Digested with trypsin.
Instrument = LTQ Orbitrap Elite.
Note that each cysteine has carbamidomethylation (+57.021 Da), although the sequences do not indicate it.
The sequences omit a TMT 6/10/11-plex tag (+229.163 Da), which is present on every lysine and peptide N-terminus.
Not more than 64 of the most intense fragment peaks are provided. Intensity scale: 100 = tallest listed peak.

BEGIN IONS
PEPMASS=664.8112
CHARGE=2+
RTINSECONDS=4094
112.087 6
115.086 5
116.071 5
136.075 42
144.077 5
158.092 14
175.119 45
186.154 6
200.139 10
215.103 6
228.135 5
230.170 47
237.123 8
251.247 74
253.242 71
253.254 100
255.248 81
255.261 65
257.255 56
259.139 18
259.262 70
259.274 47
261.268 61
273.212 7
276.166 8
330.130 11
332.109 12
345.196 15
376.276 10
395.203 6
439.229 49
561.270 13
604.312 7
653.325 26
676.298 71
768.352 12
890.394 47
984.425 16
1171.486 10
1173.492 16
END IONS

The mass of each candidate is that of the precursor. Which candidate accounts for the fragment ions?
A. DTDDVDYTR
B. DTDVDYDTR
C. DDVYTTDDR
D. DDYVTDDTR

Answer: A

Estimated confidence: 99%
Fragment assignments: {"imm. R-NH3": 112.087, "imm. Y": 136.075, "y1-NH3": 158.092, "y1": 175.119, "tag ion": 230.170, "y2-NH3": 259.139, "y2": 276.166, "int(DDV)": 330.130, "int(TDD)": 332.109, "b1": 345.196, "y3": 439.229, "b3": 561.270, "y5": 653.325, "b4": 676.298, "y6": 768.352, "b6": 890.394, "y8": 984.425}